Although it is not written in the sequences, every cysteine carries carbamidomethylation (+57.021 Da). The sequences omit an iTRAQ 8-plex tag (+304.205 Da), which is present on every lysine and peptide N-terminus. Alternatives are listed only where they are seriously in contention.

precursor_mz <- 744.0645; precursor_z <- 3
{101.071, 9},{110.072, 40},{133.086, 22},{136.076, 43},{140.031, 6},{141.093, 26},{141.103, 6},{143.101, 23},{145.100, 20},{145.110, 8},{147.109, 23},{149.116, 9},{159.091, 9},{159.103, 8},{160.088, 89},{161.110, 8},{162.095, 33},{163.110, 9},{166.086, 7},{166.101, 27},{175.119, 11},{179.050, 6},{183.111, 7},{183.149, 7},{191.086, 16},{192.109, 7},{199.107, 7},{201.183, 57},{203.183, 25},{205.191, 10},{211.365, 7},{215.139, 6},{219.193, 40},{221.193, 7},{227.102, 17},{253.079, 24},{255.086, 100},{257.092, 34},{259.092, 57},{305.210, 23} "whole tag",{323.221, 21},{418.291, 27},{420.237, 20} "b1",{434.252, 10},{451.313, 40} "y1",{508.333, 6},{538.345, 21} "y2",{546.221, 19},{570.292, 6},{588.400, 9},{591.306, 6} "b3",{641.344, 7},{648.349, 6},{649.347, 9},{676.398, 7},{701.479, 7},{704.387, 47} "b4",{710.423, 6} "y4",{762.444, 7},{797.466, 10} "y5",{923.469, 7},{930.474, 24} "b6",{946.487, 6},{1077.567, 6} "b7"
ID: N[Deamidated]GNLPEFGDAISTASK (fairly high)
Formula: C83[13C]14H156N24[15N]2O33
Error: -1.0 ppm
Explained intensity: 16%
Bond coverage: 9 of 15
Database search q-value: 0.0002
Protein's organism: Homo sapiens

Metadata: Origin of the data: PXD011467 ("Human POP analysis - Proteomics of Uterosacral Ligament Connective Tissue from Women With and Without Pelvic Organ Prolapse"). The sample is from Homo sapiens. Digest: trypsin. The instrument used was Q Exactive.